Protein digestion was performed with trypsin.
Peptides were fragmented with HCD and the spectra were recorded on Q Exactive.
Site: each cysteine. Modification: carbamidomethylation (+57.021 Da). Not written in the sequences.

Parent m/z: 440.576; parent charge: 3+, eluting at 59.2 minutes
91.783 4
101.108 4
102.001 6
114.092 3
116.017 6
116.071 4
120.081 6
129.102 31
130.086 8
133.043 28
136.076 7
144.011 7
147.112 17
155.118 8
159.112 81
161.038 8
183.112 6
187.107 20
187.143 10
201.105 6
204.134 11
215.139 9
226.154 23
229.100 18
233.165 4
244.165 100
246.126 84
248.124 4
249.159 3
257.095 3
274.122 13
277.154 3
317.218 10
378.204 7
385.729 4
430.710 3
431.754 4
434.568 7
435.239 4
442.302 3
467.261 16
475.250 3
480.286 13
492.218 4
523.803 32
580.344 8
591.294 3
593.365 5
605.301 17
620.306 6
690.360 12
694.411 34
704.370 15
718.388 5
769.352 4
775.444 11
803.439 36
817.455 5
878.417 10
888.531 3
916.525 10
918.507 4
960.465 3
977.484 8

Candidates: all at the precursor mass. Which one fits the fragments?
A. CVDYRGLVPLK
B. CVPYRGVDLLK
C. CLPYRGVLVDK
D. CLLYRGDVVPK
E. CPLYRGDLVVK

Candidate D. Number of matched b and y ions: 2 for A, 3 for B, 4 for C, 10 for D and 2 for E.

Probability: 99%
Fragment ions: 147.112 -> y(1) | 244.165 -> y(2) | 442.302 -> y(4) | 385.729 -> y(7)^2 | 467.261 -> y(8)^2 | 523.803 -> y(9)^2 | 580.344 -> y(10)^2 | 274.122 -> b(2) | 878.417 -> b(7) | 977.484 -> b(8) | 129.102 -> y(1)-18 | 130.086 -> y(1)-17 | 226.154 -> y(2)-18 | 430.710 -> b(7)-18^2 | 960.465 -> b(8)-17 | 133.043 -> a(1) | 246.126 -> a(2) | 434.568 -> parent-18^3 | 249.159 -> int(LY-28) | 277.154 -> int(LY) | 492.218 -> int(YRGD) | 101.108 -> immonium K | 136.076 -> immonium Y